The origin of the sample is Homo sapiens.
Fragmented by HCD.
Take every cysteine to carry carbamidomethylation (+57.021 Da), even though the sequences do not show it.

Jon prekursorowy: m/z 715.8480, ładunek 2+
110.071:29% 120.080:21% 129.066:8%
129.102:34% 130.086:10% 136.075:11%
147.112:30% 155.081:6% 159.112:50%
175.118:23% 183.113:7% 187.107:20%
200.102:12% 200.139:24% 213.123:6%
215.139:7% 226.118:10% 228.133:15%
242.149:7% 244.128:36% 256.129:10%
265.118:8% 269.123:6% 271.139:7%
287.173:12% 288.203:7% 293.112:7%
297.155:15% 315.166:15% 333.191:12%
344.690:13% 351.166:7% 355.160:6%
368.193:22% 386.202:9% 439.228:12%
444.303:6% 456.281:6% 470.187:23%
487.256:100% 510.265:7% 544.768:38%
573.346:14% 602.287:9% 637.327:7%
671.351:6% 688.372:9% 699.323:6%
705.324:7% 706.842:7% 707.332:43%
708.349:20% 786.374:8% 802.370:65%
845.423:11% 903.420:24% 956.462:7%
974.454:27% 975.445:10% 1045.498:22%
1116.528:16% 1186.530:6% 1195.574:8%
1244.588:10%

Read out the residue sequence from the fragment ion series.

Precursor record: m/z 715.8480 | charge 2+ | neutral mass 1429.681 Da.

y ions, from the C-terminus, starting at water plus a proton (19.018):
y1 147.112: +128.094 = K
y2 333.191: +186.079 = W
y 705.324: +372.133 = an unassigned stretch
y 802.370: +97.046 = P
y 903.420: +101.050 = T
y 974.454: +71.034 = A
y 1045.498: +71.044 = A
y 1116.528: +71.030 = A
y 1244.588: +128.060 = a gap that fits Q, or A + G (order open)
Taking the last y ion from MH+ leaves 186.10 = a gap that fits S + V (order open)

Start at 1.007 (a proton) and follow the b series from the N-terminus:
b2 187.107: +186.100 = a gap that fits S + V (order open)
b3 244.128: +57.021 = G
b4 315.166: +71.038 = A
b5 386.202: +71.036 = A

These singly charged ions give only part of the sequence: (186.100 Da)GAAAATP(372.133 Da)WK.

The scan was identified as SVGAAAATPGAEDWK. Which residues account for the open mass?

186.100: SV, 186.100 by calculation
372.133: GAED, 372.128 by calculation
Its calculated mass is 1429.684 Da, and the precursor gives 1429.681.

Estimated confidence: 0.99
Marked peaks: y7 at 802.370; a2 at 159.112; p-NH3++ at 707.332; b3 at 244.128; y1-H2O at 129.102; y1 at 147.112; y9 at 974.454; y8 at 903.420; int PGAED at 470.187; y10 at 1045.498; b5-H2O at 368.193; b2 at 187.107; y11 at 1116.528; b4-H2O at 297.155; b4 at 315.166; int VGA at 228.133; int GAA at 200.102; y2 at 333.191; b6-H2O at 439.228; y13 at 1244.588; int TPG at 256.129; y1-NH3 at 130.086; b3-H2O at 226.118; b5 at 386.202; int GA at 129.066; b7-H2O at 510.265; int GAAA at 271.139; p-H2O++ at 706.842; y6 at 705.324; int PGAE at 355.160; int PG at 155.081